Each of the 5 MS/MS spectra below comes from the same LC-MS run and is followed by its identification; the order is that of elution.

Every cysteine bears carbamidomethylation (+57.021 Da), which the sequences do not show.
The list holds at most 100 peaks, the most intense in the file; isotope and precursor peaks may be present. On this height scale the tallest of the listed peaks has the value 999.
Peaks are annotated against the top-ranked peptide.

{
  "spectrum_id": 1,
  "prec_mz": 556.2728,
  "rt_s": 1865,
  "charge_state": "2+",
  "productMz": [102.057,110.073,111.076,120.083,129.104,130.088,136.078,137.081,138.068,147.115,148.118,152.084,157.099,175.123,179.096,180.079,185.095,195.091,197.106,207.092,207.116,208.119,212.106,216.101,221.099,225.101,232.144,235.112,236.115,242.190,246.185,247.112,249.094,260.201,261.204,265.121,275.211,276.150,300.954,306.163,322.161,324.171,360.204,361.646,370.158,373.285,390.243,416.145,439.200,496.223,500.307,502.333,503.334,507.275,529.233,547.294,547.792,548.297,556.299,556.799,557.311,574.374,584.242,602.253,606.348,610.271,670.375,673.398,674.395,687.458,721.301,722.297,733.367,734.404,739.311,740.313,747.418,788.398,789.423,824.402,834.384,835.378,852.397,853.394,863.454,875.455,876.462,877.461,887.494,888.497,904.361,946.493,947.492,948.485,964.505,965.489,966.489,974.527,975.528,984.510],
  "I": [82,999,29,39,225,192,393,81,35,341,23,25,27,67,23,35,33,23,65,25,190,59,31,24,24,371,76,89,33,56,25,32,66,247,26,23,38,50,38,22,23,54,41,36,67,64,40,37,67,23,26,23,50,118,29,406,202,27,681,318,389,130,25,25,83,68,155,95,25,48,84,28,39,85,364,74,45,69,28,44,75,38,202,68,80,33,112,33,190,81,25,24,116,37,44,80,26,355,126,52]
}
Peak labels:
  175.123 y1 +R
  232.144 y2 +G
  360.204 y3 +Q
  507.275 y4 +F
  606.348 y5 +V
  734.404 y6 +Q
  863.454 y7 +E
  964.505 y8 +T
  249.094 b2 +M(ox)T
  946.493 y8-H2O
  185.095 b2-CH4SO
  221.099 a2
  102.057 imm E
  120.083 imm F
Shortlist:
1. M(ox)TEQVFQGR	90%
PTMs: oxidation on M1; Error: +16.4 ppm; Neutral mass: 1110.531 Da

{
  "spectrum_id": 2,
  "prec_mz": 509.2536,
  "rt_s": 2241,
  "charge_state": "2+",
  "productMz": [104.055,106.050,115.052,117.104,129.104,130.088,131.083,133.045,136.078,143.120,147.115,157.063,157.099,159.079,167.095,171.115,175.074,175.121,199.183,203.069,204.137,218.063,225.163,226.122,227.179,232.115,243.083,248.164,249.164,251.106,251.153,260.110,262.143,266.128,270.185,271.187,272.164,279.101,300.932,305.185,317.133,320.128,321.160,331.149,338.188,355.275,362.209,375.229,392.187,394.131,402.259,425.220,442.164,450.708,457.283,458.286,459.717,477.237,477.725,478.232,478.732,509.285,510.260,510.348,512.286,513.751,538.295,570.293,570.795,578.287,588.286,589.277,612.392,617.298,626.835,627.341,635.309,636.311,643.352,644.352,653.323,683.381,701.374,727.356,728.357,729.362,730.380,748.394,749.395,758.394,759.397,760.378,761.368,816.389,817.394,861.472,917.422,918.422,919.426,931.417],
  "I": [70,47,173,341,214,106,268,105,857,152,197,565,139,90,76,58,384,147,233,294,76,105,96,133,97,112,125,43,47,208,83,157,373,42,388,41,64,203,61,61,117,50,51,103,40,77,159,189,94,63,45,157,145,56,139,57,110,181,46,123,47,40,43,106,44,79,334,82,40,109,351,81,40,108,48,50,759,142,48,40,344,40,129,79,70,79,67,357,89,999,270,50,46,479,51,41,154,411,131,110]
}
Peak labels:
  175.121 y1 +R
  338.188 y2 +Y
  425.220 y3 +S
  588.286 y4 +Y
  701.374 y5 +L
  758.394 y6 +G
  918.422 y7 +C
  459.717 y7^2
  260.110 b2 +VC
  317.133 b3 +G
  321.160 y2-NH3
  450.708 y7-H2O^2
  232.115 a2
  331.149 internal CGL
  133.045 imm C(cam)
  136.078 imm Y
  759.397 y6+i
  919.426 y7+i
Shortlist:
1. VCGLYSYR	99%
PTMs: only the fixed ones; Error: +17.4 ppm; Neutral mass: 1016.493 Da
Another precursor seems to contribute: SDYDYLDK, 2+, precursor 509.73. Ions: y1 147.115, b2 203.069, y2 262.143, y3 375.229, y4 538.295, y5 653.323, y6 816.389, y7 931.417

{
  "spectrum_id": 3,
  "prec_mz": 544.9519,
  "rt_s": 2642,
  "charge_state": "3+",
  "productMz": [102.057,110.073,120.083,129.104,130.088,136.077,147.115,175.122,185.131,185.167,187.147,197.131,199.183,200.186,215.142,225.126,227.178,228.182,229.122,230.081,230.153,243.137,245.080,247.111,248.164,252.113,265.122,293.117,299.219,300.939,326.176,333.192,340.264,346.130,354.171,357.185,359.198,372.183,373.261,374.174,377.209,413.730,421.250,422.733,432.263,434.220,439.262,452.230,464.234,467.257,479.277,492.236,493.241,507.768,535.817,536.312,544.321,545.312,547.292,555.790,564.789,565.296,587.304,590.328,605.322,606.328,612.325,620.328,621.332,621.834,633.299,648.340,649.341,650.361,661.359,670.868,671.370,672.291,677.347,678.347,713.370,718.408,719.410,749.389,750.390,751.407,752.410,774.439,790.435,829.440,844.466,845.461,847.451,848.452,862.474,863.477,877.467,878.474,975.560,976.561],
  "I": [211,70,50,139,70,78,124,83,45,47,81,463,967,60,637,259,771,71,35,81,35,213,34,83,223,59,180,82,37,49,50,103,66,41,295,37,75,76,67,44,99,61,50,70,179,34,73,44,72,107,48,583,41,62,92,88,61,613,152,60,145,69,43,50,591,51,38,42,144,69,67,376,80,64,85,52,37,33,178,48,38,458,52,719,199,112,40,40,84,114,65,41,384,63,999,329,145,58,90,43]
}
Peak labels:
  175.122 y1 +R
  333.192 y3 +AS
  464.234 y4 +M
  620.328 y6 +GV
  677.347 y7 +G
  790.435 y8 +L
  877.467 y9 +S
  507.768 y10^2 +H
  564.789 y12^2 +GG
  621.332 y13^2 +I
  670.868 y14^2 +V
  293.117 b2 +EY
  555.790 y12-H2O^2
  612.325 y13-H2O^2
  374.174 b3-H2O
  102.057 a1
  265.122 a2
  110.073 imm H
  136.077 imm Y
  565.296 y12^2+i
  621.834 y13^2+i
  671.370 y14^2+i
  678.347 y7+i
  878.474 y9+i
Shortlist:
1. EYVIGGHSLGGVMASR	90%
PTMs: none; Error: +15.2 ppm; Neutral mass: 1631.834 Da
Another precursor seems to contribute: ELELIDETK, 2+, precursor 545.29. Ions: y1 147.115, b2 243.137, y2 248.164, b3 372.183, y3 377.209, y4 492.236, y5 605.322, y6 718.408, y7 847.451

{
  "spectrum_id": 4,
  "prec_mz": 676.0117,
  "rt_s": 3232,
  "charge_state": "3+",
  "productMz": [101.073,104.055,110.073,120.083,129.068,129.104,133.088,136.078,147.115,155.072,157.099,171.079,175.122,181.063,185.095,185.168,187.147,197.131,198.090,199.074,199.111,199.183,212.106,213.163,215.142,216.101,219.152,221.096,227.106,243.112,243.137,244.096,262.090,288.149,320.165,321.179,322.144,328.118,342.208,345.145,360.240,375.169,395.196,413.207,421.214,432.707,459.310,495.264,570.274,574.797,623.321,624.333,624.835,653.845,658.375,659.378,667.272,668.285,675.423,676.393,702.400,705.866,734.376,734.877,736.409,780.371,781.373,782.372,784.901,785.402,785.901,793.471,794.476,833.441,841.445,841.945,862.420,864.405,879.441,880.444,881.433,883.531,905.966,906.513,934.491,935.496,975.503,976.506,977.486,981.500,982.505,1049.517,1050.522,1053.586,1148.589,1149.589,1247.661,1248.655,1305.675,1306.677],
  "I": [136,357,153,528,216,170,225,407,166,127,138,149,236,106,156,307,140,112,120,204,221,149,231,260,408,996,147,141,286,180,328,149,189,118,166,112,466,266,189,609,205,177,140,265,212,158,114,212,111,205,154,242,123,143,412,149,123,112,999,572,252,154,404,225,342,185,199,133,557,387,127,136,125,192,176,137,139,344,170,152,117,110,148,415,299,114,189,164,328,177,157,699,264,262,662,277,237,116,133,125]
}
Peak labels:
  175.122 y1 +R
  360.240 y3 +GK
  459.310 y4 +V
  702.400 y6 +NE
  833.441 y7 +M
  934.491 y8 +T
  1049.517 y9 +D
  1148.589 y10 +V
  574.797 y10^2
  1247.661 y11 +V
  624.333 y11^2
  705.866 y12^2 +Y
  734.376 y13^2 +G
  784.901 y14^2 +T
  841.445 y15^2 +L
  905.966 y16^2 +E
  216.101 b2 +TN
  345.145 b3 +E
  198.090 b2-H2O
  199.074 b2-NH3
  328.118 b3-NH3
  320.165 internal GYV
  322.144 internal TGY
  421.214 internal TGYV
  104.055 imm M
  136.078 imm Y
  624.835 y11^2+i
  734.877 y13^2+i
  785.402 y14^2+i
  785.901 y14^2+2i
  841.945 y15^2+i
  935.496 y8+i
  1050.522 y9+i
  1149.589 y10+i
  1248.655 y11+i
Shortlist:
1. TNELTGYVVDTMNEVGKR	99%
PTMs: none; Error: +14.6 ppm; Neutral mass: 2025.013 Da

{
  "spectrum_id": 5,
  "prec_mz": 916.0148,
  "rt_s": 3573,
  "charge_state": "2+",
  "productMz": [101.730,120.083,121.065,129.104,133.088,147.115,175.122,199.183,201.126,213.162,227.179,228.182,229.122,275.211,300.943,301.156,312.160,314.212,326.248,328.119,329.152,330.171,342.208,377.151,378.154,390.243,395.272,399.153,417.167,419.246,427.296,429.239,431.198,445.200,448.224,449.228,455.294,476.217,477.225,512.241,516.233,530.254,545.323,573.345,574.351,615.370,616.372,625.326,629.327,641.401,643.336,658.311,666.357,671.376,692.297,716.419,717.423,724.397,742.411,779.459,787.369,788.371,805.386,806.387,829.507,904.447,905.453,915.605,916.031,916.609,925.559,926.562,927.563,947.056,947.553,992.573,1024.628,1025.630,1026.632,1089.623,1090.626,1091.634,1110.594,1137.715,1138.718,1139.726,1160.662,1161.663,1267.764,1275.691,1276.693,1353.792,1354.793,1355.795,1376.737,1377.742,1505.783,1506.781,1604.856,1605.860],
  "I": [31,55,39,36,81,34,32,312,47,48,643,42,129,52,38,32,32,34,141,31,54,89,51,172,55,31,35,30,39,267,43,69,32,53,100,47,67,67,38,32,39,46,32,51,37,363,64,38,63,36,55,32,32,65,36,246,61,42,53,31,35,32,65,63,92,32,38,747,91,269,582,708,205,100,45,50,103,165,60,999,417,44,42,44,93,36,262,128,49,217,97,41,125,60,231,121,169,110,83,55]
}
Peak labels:
  175.122 y1 +R
  419.246 y3 +PF
  615.370 y5 +PV
  716.419 y6 +T
  829.507 y7 +L
  992.573 y8 +Y
  1089.623 y9 +P
  1160.662 y10 +A
  1275.691 y11 +D
  1376.737 y12 +T
  1505.783 y13 +E
  1604.856 y14 +V
  227.179 b2 +LL
  326.248 b3 +V
  455.294 b4 +E
  671.376 b6 +TD
  742.411 b7 +A
  724.397 b7-H2O
  199.183 a2
  427.296 a4
  201.126 internal VE-CO
  213.162 internal LV
  229.122 internal VE
  312.160 internal VET-H2O
  330.171 internal VET
  342.208 internal LVE
  417.167 internal ETDA
  445.200 internal VETD
  120.083 imm F
  228.182 b2+i
  616.372 y5+i
  717.423 y6+i
  1090.626 y9+i
  1091.634 y9+2i
  1161.663 y10+i
  1276.693 y11+i
  1377.742 y12+i
  1506.781 y13+i
  1605.860 y14+i
Shortlist:
1. LLVETDAPYLTPVPFR	99%
PTMs: none; Error: +12.2 ppm; Neutral mass: 1830.015 Da
Another precursor seems to contribute: FGGDVSELVPAAINQAIK, 2+, precursor 915.01. Ions: y1 147.115, b4 377.151, b5 476.217, y5 573.345, b7 692.297, b8 805.386, b9 904.447, y9 925.559, y10 1024.628, y11 1137.715, y13 1353.792

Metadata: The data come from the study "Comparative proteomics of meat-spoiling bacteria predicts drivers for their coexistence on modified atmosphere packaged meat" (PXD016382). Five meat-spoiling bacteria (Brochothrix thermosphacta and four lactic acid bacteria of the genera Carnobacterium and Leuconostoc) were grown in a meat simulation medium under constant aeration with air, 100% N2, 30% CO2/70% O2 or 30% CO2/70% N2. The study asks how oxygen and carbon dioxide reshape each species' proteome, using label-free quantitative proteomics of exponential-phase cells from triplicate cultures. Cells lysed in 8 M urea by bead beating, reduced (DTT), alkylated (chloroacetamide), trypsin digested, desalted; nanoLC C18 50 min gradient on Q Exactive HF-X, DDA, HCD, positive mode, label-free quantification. The sample: material: bacterial cells; medium: meat simulation medium; time: exponential growth phase. Digestion was done with trypsin. Fragment spectra were generated by HCD and measured on Q Exactive HF-X.